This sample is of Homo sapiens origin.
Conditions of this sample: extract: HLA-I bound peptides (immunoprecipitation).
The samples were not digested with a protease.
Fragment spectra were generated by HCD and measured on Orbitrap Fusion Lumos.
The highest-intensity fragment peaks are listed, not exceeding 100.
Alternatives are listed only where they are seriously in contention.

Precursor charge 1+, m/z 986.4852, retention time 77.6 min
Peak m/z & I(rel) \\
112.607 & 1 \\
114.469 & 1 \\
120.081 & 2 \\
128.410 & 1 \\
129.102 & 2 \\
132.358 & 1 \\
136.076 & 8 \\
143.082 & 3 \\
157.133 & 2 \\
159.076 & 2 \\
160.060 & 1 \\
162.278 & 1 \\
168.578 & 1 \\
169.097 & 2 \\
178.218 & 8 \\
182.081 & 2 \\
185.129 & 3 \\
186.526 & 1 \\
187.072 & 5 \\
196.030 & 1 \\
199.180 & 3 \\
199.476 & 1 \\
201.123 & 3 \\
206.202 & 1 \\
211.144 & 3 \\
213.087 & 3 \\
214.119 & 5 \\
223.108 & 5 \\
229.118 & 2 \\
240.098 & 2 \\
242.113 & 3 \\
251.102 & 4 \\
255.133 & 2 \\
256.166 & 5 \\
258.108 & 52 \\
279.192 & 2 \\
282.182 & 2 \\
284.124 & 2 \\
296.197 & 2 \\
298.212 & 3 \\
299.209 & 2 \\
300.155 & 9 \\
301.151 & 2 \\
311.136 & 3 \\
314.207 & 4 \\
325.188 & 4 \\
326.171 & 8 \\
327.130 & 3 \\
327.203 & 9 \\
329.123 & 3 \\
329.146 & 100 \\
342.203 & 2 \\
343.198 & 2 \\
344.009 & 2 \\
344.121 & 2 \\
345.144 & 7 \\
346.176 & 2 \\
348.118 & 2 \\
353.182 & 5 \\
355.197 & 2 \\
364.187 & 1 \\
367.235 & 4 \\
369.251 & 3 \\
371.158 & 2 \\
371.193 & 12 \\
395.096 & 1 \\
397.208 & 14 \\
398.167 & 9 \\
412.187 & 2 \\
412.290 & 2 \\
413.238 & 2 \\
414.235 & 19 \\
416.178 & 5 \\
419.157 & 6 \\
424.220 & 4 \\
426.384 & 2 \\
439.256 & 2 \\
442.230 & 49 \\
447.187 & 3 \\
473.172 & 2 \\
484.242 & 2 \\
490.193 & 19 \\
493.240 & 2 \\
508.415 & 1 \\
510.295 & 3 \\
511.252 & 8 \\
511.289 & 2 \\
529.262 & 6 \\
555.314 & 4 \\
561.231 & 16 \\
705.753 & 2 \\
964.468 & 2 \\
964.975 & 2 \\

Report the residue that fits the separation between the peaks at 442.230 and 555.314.
With a residue mass of 113.084, leucine or isoleucine (L/I) matches the gap of 113.084.

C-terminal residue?
That is tyrosine (Y).

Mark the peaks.
| m/z | ion |
|---|---|
| 329.15 | b4 |
| 258.11 | b3 |
| 442.23 | b5 |
| 414.24 | a5 |
| 327.20 | internal AAAL |
| 136.08 | Imm-Y |
| 345.14 | y2 |
| 214.12 | internal AAA |
| 223.11 | internal SY-CO |
| 187.07 | b2 |
| 256.17 | internal AAL |
| 424.22 | b5-H2O |
| 555.31 | b6 |
| 314.21 | internal LIS |
| 251.10 | internal SY |
| 185.13 | internal AL |
| 201.12 | internal IS |
| 311.14 | b4-H2O |
| 143.08 | internal AA |
| 369.25 | internal AALI |
| 298.21 | internal ALI |
| 157.13 | internal AL-CO |
| 296.20 | internal LIS-H2O |
| 159.08 | a2 |
| 301.15 | a4 |
| 182.08 | y1 |
| 346.18 | internal ISY-H2O |
| 364.19 | internal ISY |

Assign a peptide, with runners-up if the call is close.
DAAALISYY (confidence 99%)

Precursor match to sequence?
m/z (calc) = 986.4829; error = +2.3 ppm.

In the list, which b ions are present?
b2, b3, b4, b5 and b6.

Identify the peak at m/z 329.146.
The peak at m/z 329.146 is assigned to b4, which represents the first 4 residues (DAAA), charge 1+.

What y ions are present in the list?
y1 and y2.